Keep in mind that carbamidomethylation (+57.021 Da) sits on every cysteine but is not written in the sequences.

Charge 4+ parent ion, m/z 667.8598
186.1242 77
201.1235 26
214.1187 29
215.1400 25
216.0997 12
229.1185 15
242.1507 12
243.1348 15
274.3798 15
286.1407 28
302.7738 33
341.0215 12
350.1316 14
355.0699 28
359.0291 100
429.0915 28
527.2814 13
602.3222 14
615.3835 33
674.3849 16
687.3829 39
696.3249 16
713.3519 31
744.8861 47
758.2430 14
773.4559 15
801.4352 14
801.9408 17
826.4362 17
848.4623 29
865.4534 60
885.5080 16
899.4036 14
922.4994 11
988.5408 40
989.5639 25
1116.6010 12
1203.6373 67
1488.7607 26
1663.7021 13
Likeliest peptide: NVLEADALLGAIDGISQSQVQEAAKK
Assignment confidence: 99%
Molecular formula: C114H194N32O41
Mass error: +0.8 ppm
Bond coverage: 13 of 25
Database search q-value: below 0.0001
Marked peaks: y6 = 674.38; y7 = 773.46; y9 = 988.54; y10 = 1116.60; y11 = 1203.64; y11^2 = 602.32; y13^2 = 687.38; y14 = 1488.76; y14^2 = 744.89; y15^2 = 801.44; y17^2 = 865.45; b2 = 214.12; b5 = 527.28; b7 = 713.35; b8 = 826.44; b7-NH3 = 696.32; b9-NH3 = 922.50; a2 = 186.12; int IS = 201.12; int LE-CO = 215.14; int SQ = 216.10; int ID = 229.12; int LGA = 242.15; int LE = 243.13; int IDG = 286.14; y15^2 M+1 = 801.94

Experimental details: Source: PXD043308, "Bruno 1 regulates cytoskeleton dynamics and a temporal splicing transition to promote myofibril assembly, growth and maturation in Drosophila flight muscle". The sample originates from Drosophila melanogaster. Experimental condition: material: flight muscle. The peptides come from proteins digested with trypsin. Instrument used: Q Exactive HF. Fragmentation used: HCD.